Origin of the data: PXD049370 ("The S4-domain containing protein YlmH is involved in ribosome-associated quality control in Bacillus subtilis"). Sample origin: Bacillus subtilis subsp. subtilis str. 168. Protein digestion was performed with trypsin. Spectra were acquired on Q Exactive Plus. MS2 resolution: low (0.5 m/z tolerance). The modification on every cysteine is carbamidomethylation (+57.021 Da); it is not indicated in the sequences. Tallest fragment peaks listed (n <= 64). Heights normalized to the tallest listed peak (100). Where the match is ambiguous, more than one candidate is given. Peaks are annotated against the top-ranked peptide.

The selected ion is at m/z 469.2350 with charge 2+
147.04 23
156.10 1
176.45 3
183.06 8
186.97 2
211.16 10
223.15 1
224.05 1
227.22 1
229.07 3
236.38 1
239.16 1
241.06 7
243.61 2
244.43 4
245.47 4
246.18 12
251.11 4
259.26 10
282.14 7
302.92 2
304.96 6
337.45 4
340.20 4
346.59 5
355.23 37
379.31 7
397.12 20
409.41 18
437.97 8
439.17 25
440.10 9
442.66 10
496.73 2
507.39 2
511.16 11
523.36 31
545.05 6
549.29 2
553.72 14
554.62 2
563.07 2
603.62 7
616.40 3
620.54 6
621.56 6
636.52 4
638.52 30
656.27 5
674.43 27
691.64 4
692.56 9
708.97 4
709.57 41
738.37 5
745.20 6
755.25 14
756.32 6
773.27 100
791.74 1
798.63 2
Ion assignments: 147.04 = y_1, 246.18 = y_2, 409.41 = y_3, 523.36 = y_4, 638.52 = y_5, 709.57 = y_6, 355.23 = y_6++, 620.54 = y_5-H2O, 211.16 = b_2-H2O, 282.14 = b_3-H2O, 674.43 = b_6-H2O, 692.56 = b_6 or y_6-NH3
Shortlist: {"EVADNYVK": "secure"}
Mods: none
Molecular formula: C41H64N10O15
Calculated mass: 936.4553 Da
Precursor error: +0.2 ppm
Share of listed intensity explained: 41%
Cleavages seen: 6 of 7
Protein: Uncharacterized protein YabR (yabR, P37560)
Species: Bacillus subtilis
Stretches of unproven order: E1-V2